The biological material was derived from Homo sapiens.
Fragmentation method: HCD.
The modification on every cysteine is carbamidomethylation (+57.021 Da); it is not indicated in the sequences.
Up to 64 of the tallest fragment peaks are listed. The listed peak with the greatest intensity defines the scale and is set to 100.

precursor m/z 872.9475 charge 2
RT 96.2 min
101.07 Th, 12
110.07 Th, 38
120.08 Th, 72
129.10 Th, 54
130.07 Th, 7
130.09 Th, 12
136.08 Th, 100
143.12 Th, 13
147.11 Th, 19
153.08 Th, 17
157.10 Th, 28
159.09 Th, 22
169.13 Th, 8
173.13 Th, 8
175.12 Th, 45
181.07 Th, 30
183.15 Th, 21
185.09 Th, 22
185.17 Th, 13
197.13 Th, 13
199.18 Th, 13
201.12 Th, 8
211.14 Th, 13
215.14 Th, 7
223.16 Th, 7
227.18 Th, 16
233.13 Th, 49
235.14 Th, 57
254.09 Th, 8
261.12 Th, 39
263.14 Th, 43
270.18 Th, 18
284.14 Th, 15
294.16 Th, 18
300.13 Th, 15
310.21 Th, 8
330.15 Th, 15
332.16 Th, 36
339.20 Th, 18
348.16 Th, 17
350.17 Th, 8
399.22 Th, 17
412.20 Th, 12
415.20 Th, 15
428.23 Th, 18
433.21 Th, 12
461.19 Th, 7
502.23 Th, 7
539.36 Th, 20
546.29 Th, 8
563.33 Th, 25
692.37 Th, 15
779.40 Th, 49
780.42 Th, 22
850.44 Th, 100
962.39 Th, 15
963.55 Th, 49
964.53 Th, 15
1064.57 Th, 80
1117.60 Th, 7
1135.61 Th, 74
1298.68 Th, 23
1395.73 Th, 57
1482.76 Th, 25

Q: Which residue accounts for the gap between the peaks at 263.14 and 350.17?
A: Taking the difference yields 87.03, in agreement with serine (S), residue mass 87.03.

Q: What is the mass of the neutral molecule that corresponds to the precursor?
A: With 1.00728 as the proton mass, (m/z − 1.00728) × 2 = 1743.880 Da.

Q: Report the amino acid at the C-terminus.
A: Arginine, written R.

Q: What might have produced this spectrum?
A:
1. VYSPYATLASEFLQR (99%)

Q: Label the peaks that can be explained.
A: 136.08 (Imm-Y) | 850.44 (y7) | 1064.57 (y9) | 1135.61 (y10) | 120.08 (Imm-F) | 1395.73 (y12) | 235.14 (a2) | 779.40 (y6) | 233.13 (internal PY-CO) | 175.12 (y1) | 263.14 (b2) | 261.12 (internal PY) | 332.16 (b3-H2O) | 157.10 (internal SP-CO) | 1482.76 (y13) | 563.33 (y4) | 1298.68 (y11) | 185.09 (internal SP) | 348.16 (internal YSP) | 330.15 (internal YSP-H2O) | 692.37 (y5) | 197.13 (internal TL-H2O) | 433.21 (internal PYAT) | 101.07 (Imm-Q) | 546.29 (internal PYATL) | 350.17 (b3) | 1117.60 (y10-H2O) | 215.14 (internal TL)

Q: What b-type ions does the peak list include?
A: b2 and b3.

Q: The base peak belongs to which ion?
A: m/z 136.08 is Imm-Y: the immonium ion of tyrosine.